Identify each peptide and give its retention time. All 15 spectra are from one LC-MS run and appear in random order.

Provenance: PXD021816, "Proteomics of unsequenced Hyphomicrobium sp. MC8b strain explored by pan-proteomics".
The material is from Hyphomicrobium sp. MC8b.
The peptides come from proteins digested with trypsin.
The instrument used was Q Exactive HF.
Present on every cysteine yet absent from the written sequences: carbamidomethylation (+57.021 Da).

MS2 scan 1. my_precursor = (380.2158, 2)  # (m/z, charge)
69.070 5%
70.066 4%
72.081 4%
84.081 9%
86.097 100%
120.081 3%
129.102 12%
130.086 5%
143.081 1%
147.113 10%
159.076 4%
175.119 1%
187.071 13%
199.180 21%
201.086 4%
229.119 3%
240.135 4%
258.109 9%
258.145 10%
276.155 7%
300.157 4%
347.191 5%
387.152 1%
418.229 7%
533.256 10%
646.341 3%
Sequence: IIDAAEK
Confidence: 99%
Other candidates: none
Fragment annotation:
imm. K-NH3 84.081
imm. L/I 86.097
y_1-H2O 129.102
y_1-NH3 130.086
AA internal 143.081
y_1 147.113
DA-CO internal 159.076
DA internal 187.071
a_2 199.180
AE internal 201.086
ID internal 229.119
DAA internal 258.109
y_2-H2O 258.145
y_2 276.155
IDA internal 300.157
y_3 347.191
DAAE internal 387.152
y_4 418.229
y_5 533.256
y_6 646.341
Recorded at 13.9 min

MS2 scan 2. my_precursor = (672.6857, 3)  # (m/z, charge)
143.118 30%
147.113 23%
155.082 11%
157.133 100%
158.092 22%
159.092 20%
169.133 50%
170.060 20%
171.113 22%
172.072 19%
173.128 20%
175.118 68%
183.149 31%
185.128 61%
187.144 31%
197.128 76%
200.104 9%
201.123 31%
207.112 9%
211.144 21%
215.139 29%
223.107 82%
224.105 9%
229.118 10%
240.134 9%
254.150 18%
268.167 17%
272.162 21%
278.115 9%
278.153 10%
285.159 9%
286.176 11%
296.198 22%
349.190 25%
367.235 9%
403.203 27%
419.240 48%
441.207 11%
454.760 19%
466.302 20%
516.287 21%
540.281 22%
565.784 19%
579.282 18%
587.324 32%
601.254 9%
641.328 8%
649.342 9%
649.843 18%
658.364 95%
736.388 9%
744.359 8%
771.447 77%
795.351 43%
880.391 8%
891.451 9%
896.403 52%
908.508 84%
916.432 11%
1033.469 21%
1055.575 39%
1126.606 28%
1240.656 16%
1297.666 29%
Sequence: ALSYNGLGNAFHLAAINGGR
Confidence: 99%
Other candidates: none
Fragment annotation:
GL-CO internal 143.118
a_2 157.133
y_1-NH3 158.092
GL internal 171.113
NG internal 172.072
LS-CO internal 173.128
y_1 175.118
b_2 185.128
LS internal 201.123
b_3-H2O 254.150
b_3 272.162
YN internal 278.115
y_4 403.203
y_9 2+ 454.760
y_5 516.287
y_6 587.324
y_7-NH3 641.328
y_13 2+ 649.342
y_7 658.364
y_8 771.447
y_9 908.508
y_10 1055.575
y_11 1126.606
y_12 1240.656
y_13 1297.666
Recorded at 72.0 min

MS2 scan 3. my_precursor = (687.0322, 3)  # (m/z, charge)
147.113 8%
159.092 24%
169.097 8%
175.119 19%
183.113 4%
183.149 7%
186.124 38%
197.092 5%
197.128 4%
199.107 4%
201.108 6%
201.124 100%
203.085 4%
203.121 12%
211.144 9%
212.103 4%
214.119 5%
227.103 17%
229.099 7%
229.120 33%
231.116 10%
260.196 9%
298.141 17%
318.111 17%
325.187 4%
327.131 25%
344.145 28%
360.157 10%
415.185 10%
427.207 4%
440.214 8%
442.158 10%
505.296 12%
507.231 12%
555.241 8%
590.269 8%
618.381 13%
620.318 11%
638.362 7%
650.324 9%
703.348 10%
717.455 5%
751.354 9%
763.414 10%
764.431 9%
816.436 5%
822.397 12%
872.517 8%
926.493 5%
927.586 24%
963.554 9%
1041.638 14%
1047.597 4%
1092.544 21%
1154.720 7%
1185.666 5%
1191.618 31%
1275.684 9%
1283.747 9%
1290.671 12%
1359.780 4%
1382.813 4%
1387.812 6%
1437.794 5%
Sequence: DLDAMMVEINPLVITKEK
Confidence: 99%
Other candidates: none
Fragment annotation:
y_1 147.113
a_2 201.124
b_2 229.120
DAM internal 318.111
INP internal 325.187
b_3 344.145
MVE internal 360.157
b_4 415.185
y_4 505.296
y_5 618.381
y_6 717.455
y_8 927.586
y_9 1041.638
y_10 1154.720
y_11 1283.747
y_12 1382.813
Recorded at 83.5 min

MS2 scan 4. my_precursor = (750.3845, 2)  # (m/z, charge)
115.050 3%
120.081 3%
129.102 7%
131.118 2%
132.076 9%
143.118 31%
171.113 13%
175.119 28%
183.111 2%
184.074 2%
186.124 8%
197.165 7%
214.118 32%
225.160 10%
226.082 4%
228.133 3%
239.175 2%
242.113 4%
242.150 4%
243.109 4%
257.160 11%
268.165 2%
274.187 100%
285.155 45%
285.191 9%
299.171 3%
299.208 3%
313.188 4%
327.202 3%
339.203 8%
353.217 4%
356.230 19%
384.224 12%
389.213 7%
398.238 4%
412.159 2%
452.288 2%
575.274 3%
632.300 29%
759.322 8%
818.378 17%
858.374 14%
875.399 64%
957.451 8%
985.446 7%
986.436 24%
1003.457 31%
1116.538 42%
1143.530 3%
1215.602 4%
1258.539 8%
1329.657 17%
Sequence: AIGGVVQGWGGEDVR
Confidence: 99%
Other candidates: none
Fragment annotation:
GG internal 115.050
IG-CO internal 143.118
IG internal 171.113
y_1 175.119
GGV internal 214.118
VQ internal 228.133
b_3 242.150
y_2-NH3 257.160
y_2 274.187
VQG internal 285.155
b_4 299.171
GGVV internal 313.188
VVQ internal 327.202
GVVQ internal 384.224
y_3 389.213
b_5 398.238
y_5 575.274
y_6 632.300
y_7 818.378
y_8-NH3 858.374
y_8 875.399
y_9-H2O 985.446
y_9-NH3 986.436
y_9 1003.457
Recorded at 58.8 min

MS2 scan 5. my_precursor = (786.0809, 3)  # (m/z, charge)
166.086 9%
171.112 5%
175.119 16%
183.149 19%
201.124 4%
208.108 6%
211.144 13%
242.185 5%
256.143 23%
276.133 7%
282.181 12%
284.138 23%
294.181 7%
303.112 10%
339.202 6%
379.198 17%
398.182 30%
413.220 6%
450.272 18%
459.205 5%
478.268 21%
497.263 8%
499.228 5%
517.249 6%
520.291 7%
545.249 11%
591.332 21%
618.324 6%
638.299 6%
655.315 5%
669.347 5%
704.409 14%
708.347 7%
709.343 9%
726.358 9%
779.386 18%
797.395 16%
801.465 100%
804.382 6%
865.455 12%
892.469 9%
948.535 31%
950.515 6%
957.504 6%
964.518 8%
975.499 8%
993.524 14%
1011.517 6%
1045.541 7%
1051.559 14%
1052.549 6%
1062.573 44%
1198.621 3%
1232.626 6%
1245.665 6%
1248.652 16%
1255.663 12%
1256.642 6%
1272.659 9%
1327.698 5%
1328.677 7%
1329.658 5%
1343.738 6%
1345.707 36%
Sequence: QPIGVCAAITPWNFPIAMITR
Confidence: 99%
Other candidates: none
Fragment annotation:
IG internal 171.112
y_1 175.119
PI-CO internal 183.149
b_2-H2O 208.108
PI internal 211.144
PW-CO internal 256.143
PIA internal 282.181
PW internal 284.138
CAA internal 303.112
b_3 339.202
b_4-NH3 379.198
PWN internal 398.182
PIAM internal 413.220
b_5-NH3 478.268
TPWN internal 499.228
y_4 520.291
PWNF internal 545.249
y_5 591.332
b_6-NH3 638.299
b_6 655.315
y_6 704.409
b_7-H2O 708.347
b_7 726.358
b_8-H2O 779.386
b_8 797.395
y_7 801.465
b_9-H2O 892.469
y_8 948.535
b_10-H2O 993.524
b_10 1011.517
y_9-NH3 1045.541
y_9 1062.573
y_10 1248.652
y_11-H2O 1327.698
y_11-NH3 1328.677
y_11 1345.707
Recorded at 88.1 min

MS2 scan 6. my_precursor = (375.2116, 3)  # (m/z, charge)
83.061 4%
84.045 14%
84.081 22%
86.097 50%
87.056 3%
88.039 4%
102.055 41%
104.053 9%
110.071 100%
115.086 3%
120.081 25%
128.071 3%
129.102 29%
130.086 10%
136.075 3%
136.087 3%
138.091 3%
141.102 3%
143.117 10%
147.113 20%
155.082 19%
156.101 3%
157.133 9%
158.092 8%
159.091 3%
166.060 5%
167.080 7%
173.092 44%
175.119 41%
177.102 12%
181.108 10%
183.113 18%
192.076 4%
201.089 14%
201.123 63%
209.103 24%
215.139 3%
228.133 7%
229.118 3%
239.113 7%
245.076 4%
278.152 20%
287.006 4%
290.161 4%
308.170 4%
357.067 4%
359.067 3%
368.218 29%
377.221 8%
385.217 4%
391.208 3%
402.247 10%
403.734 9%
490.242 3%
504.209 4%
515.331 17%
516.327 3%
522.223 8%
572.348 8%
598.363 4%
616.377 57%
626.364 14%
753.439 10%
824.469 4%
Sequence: AEVAHTLNLR
Confidence: 99%
Other candidates: none
Fragment annotation:
imm. E-H2O 84.045
imm. L/I 86.097
imm. N 87.056
imm. E 102.055
imm. H 110.071
y_1-NH3 158.092
a_2 173.092
y_1 175.119
AH-CO internal 181.108
b_2 201.089
EV-CO internal 201.123
AH internal 209.103
TL internal 215.139
LN internal 228.133
EV internal 229.118
HT internal 239.113
VAH internal 308.170
y_6-H2O 2+ 368.218
y_6 2+ 377.221
y_3-NH3 385.217
y_3 402.247
y_7-H2O 2+ 403.734
b_5-H2O 490.242
y_4 515.331
y_5-H2O 598.363
y_5 616.377
y_6 753.439
y_7 824.469
Recorded at 26.8 min

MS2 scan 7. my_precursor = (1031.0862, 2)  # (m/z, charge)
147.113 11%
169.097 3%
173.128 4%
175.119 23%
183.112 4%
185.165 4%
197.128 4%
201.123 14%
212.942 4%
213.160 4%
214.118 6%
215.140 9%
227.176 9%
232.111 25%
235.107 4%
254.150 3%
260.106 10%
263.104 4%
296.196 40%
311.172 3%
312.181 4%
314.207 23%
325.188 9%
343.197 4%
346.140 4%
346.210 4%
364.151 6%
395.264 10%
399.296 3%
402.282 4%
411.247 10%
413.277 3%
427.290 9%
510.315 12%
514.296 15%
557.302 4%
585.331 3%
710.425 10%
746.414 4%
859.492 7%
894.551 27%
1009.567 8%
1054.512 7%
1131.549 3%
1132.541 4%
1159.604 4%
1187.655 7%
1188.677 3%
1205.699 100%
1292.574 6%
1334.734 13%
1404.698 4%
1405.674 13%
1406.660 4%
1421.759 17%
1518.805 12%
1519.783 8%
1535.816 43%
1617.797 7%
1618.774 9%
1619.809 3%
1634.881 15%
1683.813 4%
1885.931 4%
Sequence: LSILVNSEPVDALSIVVHR
Confidence: 99%
Other candidates: none
Fragment annotation:
a_2 173.128
y_1 175.119
b_2-H2O 183.112
LV-CO internal 185.165
PV internal 197.128
b_2 201.123
LV internal 213.160
VN internal 214.118
IL internal 227.176
b_3-H2O 296.196
y_2 312.181
b_3 314.207
a_4 399.296
y_3 411.247
SILV internal 413.277
b_4 427.290
y_4 510.315
y_6 710.425
y_8 894.551
y_9 1009.567
y_11-NH3 1188.677
y_11 1205.699
y_12 1334.734
y_13 1421.759
y_14-NH3 1518.805
y_14 1535.816
y_15 1634.881
Recorded at 81.2 min

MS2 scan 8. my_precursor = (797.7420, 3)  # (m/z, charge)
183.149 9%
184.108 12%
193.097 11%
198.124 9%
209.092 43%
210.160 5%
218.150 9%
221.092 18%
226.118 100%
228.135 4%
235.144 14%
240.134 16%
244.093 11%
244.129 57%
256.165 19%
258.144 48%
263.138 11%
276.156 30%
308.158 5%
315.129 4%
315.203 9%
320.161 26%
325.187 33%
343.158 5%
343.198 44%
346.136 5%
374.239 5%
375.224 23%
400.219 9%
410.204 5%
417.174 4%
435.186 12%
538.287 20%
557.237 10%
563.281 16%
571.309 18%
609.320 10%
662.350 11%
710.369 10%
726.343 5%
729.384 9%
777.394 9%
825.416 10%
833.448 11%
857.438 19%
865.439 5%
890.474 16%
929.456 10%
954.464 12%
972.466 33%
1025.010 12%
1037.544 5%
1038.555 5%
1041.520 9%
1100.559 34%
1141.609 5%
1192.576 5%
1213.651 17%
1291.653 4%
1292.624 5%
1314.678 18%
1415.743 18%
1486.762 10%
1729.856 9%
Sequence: DKVGYVDQATTLKDFTAYVEK
Confidence: 99%
Other candidates: none
Fragment annotation:
GY-CO internal 193.097
GY internal 221.092
b_2-H2O 226.118
YV-CO internal 235.144
DQ internal 244.093
b_2 244.129
y_2-H2O 258.144
YV internal 263.138
y_2 276.156
DQA internal 315.129
a_3 315.203
VGY internal 320.161
b_3-H2O 325.187
VDQ internal 343.158
b_3 343.198
y_3 375.224
b_4 400.219
GYVD internal 435.186
y_4 538.287
b_5 563.281
y_5 609.320
b_6 662.350
y_6 710.369
y_7 857.438
y_15 2+ 865.439
y_8-H2O 954.464
y_8 972.466
y_18 2+ 1025.010
y_9 1100.559
y_10 1213.651
b_12 1291.653
y_11 1314.678
y_12 1415.743
y_13 1486.762
y_15 1729.856
Recorded at 70.6 min

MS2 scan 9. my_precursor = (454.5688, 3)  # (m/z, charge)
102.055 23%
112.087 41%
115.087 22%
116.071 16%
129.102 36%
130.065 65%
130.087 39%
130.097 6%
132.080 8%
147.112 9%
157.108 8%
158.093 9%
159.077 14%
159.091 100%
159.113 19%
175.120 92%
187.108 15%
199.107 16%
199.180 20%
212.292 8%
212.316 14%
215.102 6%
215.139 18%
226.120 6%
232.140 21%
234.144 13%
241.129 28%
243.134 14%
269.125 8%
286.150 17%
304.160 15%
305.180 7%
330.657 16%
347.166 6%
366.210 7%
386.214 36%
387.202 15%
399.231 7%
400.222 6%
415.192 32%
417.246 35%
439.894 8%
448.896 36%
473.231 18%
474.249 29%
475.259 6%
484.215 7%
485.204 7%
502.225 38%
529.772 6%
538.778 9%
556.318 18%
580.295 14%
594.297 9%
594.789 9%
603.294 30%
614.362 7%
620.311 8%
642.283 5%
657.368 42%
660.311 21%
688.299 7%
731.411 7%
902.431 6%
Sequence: REESWTRLER
Confidence: 99%
Other candidates: none
Fragment annotation:
imm. E 102.055
imm. R-NH3 112.087
y_1-H2O 157.108
y_1-NH3 158.093
imm. W 159.091
y_1 175.120
LE-CO internal 215.139
LE internal 243.134
b_2-NH3 269.125
b_2 286.150
y_2 304.160
a_3 387.202
y_3-H2O 399.231
y_3-NH3 400.222
b_3 415.192
y_3 417.246
precursor-NH3 3+ 448.896
b_7 2+ 473.231
y_7 2+ 474.249
b_4-H2O 484.215
b_4-NH3 485.204
b_4 502.225
b_8 2+ 529.772
y_8 2+ 538.778
y_4-NH3 556.318
b_9 2+ 594.297
y_9-NH3 2+ 594.789
y_9 2+ 603.294
y_5-NH3 657.368
a_5 660.311
b_5 688.299
Recorded at 21.8 min

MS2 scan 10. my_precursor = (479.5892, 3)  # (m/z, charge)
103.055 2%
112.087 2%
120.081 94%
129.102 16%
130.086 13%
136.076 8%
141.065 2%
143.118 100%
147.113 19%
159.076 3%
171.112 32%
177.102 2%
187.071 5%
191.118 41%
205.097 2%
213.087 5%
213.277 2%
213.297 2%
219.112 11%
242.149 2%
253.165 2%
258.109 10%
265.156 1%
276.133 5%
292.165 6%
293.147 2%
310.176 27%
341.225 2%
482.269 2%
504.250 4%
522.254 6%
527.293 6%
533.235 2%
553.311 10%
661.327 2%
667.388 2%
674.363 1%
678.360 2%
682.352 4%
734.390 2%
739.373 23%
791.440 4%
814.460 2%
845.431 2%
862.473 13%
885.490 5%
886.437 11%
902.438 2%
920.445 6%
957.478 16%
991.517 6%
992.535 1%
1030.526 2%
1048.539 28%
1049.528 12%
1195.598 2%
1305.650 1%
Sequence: AVAFGEALRPDYK
Confidence: 99%
Other candidates: none
Fragment annotation:
imm. R-NH3 112.087
imm. F 120.081
y_1-H2O 129.102
y_1-NH3 130.086
imm. Y 136.076
a_2 143.118
y_1 147.113
GE-CO internal 159.076
b_2 171.112
FG-CO internal 177.102
GE internal 187.071
AF-CO internal 191.118
FG internal 205.097
PD internal 213.087
AF internal 219.112
b_3 242.149
GEA internal 258.109
AFG internal 276.133
y_2-H2O 292.165
y_2-NH3 293.147
y_2 310.176
LRPD internal 482.269
y_4 522.254
y_5-NH3 661.327
y_5 678.360
y_6 791.440
y_7 862.473
y_8 991.517
y_9-H2O 1030.526
y_9 1048.539
y_10 1195.598
Recorded at 46.6 min

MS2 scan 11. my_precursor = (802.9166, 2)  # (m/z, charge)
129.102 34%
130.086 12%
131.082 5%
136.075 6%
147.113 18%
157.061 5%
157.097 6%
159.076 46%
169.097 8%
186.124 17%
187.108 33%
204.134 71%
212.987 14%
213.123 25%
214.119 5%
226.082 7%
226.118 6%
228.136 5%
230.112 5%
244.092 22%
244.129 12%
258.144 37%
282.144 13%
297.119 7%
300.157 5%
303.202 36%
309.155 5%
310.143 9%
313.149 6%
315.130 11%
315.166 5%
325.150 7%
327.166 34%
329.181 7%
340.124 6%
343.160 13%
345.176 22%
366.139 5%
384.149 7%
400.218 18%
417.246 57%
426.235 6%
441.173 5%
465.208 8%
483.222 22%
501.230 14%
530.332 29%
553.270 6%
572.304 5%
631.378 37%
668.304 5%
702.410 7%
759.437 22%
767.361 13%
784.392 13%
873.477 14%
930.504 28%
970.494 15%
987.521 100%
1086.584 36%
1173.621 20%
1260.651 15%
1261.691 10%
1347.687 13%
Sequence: TGVSSSIGGNGATVNVGK
Confidence: 99%
Other candidates: none
Fragment annotation:
y_1-H2O 129.102
y_1-NH3 130.086
a_2 131.082
y_1 147.113
GV internal 157.097
b_2 159.076
y_2-H2O 186.124
y_2-NH3 187.108
y_2 204.134
VN internal 214.119
GVS-H2O internal 226.118
IGG internal 228.136
GAT internal 230.112
GVS internal 244.129
b_3 258.144
y_3 303.202
TVN internal 315.166
b_4-H2O 327.166
GATV internal 329.181
b_4 345.176
y_4-NH3 400.218
y_4 417.246
b_6-H2O 501.230
y_12 1086.584
y_13 1173.621
y_14 1260.651
y_15 1347.687
Recorded at 36.8 min

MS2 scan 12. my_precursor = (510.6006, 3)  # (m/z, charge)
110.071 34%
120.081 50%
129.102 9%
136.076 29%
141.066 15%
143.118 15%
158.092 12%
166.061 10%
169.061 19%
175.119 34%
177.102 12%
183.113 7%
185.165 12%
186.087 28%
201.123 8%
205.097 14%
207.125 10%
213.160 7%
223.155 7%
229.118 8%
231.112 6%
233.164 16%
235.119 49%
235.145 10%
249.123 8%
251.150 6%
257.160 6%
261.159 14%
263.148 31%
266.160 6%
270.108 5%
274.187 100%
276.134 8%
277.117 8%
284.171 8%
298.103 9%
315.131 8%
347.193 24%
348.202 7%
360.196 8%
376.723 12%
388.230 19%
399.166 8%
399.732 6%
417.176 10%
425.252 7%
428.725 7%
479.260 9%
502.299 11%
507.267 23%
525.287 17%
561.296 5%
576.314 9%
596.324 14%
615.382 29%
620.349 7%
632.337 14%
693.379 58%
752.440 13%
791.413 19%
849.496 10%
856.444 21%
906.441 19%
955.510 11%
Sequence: ANEFIVYPAHGVGR
Confidence: 99%
Other candidates: none
Fragment annotation:
imm. H 110.071
imm. F 120.081
imm. Y 136.076
a_2 158.092
b_2-NH3 169.061
y_1 175.119
IV-CO internal 185.165
b_2 186.087
IV internal 213.160
FI-CO internal 233.164
EF-CO internal 249.123
FI internal 261.159
y_5 2+ 263.148
EF internal 277.117
b_3-NH3 298.103
b_3 315.131
y_7 2+ 347.193
y_4 388.230
y_8 2+ 428.725
y_5 525.287
y_6 596.324
y_7 693.379
y_8 856.444
y_9 955.510
Recorded at 47.0 min

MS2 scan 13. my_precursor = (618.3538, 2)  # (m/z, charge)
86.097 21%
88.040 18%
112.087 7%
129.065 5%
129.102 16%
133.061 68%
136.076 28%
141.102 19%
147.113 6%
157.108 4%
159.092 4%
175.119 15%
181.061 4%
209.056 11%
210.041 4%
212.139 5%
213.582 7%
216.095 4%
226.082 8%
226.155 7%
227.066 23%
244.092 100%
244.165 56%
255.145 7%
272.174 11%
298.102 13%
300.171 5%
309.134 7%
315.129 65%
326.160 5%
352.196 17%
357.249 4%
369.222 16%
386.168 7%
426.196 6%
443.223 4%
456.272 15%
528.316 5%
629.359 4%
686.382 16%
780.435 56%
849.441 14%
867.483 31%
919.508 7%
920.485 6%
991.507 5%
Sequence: IWRPLSNPPR
Confidence: 99%
Other candidates: none
Fragment annotation:
imm. L/I 86.097
imm. R-NH3 112.087
y_1-H2O 157.108
imm. W 159.092
y_1 175.119
y_2-NH3 255.145
y_2 272.174
b_2 300.171
y_3-NH3 352.196
y_3 369.222
b_3 456.272
y_7 780.435
b_7 867.483
y_8-NH3 919.508
Likely also present: DQAAYGTGNLPK (2+, m/z 617.81): y_1 147.113, b_2 244.092, y_2 244.165, b_3 315.129, y_3 357.249, b_4 386.168, y_5 528.316, y_6 629.359, y_7 686.382, y_8 849.441, y_9 920.485
Recorded at 35.0 min

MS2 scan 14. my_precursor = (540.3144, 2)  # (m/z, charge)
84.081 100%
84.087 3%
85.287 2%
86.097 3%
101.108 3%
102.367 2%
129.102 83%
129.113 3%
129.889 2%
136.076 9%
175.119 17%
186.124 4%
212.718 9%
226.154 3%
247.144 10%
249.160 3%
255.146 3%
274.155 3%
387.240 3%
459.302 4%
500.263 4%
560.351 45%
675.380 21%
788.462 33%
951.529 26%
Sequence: KYIDTGKVR
Confidence: 99%
Other candidates: none
Fragment annotation:
imm. K-NH3 84.081
imm. L/I 86.097
a_1 101.108
imm. R 129.113
imm. Y 136.076
y_1 175.119
GK internal 186.124
b_2-H2O 274.155
b_3-H2O 387.240
y_4 459.302
y_5 560.351
y_6 675.380
y_7 788.462
y_8 951.529
Recorded at 11.2 min

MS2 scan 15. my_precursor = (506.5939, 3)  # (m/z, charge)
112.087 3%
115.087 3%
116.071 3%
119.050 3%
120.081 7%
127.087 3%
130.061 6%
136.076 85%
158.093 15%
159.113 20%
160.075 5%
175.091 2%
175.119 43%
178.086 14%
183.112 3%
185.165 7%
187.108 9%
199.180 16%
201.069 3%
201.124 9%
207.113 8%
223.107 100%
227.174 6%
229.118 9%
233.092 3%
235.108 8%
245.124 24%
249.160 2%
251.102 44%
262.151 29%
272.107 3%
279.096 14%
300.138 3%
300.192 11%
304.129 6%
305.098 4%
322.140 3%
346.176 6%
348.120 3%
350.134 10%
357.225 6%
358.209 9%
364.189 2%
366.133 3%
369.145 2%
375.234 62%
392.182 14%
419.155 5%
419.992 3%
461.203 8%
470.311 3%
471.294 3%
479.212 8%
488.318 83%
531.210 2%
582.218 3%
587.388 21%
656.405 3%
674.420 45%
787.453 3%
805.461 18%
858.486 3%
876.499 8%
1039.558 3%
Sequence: SYLDYAMSVIISR
Confidence: 99%
Other candidates: none
Fragment annotation:
imm. R-NH3 112.087
imm. Y 136.076
y_1-NH3 158.093
SV-CO internal 159.113
y_1 175.119
IS-H2O internal 183.112
SV internal 187.108
II-CO internal 199.180
IS internal 201.124
YA-CO internal 207.113
a_2 223.107
II internal 227.174
LD internal 229.118
b_2-H2O 233.092
YA internal 235.108
y_2-NH3 245.124
b_2 251.102
y_2 262.151
DY internal 279.096
SVI internal 300.192
b_3-H2O 346.176
DYA internal 350.134
y_3-H2O 357.225
y_3-NH3 358.209
b_3 364.189
y_3 375.234
YLD internal 392.182
b_4-H2O 461.203
y_4-H2O 470.311
y_4-NH3 471.294
b_4 479.212
y_4 488.318
y_5 587.388
y_6-H2O 656.405
y_6 674.420
y_7-H2O 787.453
y_7 805.461
y_8-H2O 858.486
y_8 876.499
y_9 1039.558
Recorded at 86.0 min